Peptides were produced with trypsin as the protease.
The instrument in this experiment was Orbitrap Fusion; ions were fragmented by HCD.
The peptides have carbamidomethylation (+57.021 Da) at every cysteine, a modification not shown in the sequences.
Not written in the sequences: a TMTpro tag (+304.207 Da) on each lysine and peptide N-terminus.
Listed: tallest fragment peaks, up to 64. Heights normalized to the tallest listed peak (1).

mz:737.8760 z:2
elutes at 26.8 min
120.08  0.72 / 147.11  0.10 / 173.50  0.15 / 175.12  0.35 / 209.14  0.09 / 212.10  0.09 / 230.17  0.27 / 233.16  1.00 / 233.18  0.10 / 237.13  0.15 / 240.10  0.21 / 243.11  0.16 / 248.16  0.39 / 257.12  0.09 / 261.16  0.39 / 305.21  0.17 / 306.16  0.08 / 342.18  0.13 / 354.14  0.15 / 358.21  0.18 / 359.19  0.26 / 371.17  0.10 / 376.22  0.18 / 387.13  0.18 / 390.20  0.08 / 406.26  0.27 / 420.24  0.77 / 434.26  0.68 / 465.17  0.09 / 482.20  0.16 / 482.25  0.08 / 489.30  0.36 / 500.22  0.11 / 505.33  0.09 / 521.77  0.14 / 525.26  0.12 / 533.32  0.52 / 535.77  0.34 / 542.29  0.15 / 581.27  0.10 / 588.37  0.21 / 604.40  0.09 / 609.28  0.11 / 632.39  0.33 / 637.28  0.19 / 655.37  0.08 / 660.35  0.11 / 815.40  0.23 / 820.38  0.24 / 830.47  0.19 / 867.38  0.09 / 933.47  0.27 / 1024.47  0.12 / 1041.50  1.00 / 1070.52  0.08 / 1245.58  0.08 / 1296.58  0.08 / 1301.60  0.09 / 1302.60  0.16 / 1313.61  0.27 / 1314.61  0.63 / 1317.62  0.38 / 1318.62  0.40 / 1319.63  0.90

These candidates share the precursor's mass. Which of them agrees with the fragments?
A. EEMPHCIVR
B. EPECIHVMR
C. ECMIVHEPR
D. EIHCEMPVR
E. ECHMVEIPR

The answer is EPECIHVMR, option B.

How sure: very strong
Ions assigned: y1 at 175.12 | intact tag at 305.21 | y2 at 306.16 | PEC internal at 387.13 | a1 at 406.26 | b1 at 434.26 | PECI internal at 500.22 | y4-NH3 at 525.26 | b6++ at 535.77 | y4 at 542.29 | PECIH internal at 637.28 | y5 at 655.37 | b3 at 660.35 | y6 at 815.40 | b4 at 820.38 | b5 at 933.47 | y8-NH3 at 1024.47 | y8 at 1041.50 | b6 at 1070.52